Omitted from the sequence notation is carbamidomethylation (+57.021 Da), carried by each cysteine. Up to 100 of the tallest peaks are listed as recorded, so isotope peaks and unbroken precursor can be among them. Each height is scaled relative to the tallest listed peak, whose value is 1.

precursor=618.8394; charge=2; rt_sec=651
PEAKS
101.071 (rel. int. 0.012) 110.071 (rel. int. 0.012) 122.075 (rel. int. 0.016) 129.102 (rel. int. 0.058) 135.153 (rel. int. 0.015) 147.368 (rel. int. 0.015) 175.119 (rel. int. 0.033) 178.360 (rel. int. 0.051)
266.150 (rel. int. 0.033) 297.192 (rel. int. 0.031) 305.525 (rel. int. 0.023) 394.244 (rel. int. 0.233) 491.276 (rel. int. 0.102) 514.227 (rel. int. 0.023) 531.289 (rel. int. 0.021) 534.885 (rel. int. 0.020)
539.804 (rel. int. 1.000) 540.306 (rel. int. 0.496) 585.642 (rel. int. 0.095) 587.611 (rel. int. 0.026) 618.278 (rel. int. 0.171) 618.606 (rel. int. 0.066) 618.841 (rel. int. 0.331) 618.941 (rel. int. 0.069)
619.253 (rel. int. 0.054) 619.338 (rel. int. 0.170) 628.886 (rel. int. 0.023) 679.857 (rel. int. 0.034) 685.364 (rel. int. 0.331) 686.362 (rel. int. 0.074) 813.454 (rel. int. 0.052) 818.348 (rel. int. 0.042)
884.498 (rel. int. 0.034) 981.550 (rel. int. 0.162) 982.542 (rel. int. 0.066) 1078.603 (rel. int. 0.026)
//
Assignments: 101.071 Imm-Q, 175.119 y1+, 266.150 APP internal, 297.192 PAK internal, 394.244 PPAK internal, 491.276 y9++, 531.289 y10-NH3++, 539.804 y10++, 540.306 y10++ M+1, 618.841 precursor++, 619.338 precursor++ M+1, 685.364 y6+, 686.362 y6+ M+1, 813.454 y7+, 884.498 y8+, 981.550 y9+, 1078.603 y10+
Peptide: SAPPAKPPSTQR
How sure: 0.99
Formula: C53H89N17O17
Monoisotopic mass: 1235.6622 Da
Precursor mass error: +1.6 ppm
Matched intensity: 78%
Bond coverage: 6 of 11
Species: Homo sapiens
Neutral mass: 1235.664 Da
Cleavage: one end was not made by the enzyme

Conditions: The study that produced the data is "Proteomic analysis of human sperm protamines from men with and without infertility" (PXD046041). Taxon: Homo sapiens. Protein digestion was performed with trypsin. The instrument was Orbitrap Fusion Lumos.